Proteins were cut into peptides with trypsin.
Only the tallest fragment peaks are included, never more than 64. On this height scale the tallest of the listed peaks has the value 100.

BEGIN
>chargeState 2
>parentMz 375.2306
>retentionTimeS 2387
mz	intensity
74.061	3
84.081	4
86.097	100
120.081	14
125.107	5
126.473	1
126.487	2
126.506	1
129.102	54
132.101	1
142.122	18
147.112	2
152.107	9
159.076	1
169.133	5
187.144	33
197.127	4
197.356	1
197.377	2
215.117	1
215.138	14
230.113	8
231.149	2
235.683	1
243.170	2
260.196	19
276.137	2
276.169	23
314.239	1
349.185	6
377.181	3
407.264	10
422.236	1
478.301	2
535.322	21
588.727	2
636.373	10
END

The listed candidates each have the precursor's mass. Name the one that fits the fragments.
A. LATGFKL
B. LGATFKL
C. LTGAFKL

Choice C, LTGAFKL.

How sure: almost certain, 99%
Ion assignments: imm. T 74.061 | imm. K-NH3 84.081 | imm. L/I 86.097 | imm. F 120.081 | y1 132.101 | internal TG 159.076 | a2 187.144 | b2-H2O 197.127 | b2 215.138 | internal TGA 230.113 | y2-NH3 243.170 | y2 260.196 | internal FK 276.169 | internal TGAF 377.181 | y3 407.264 | y4 478.301 | y5 535.322 | y6 636.373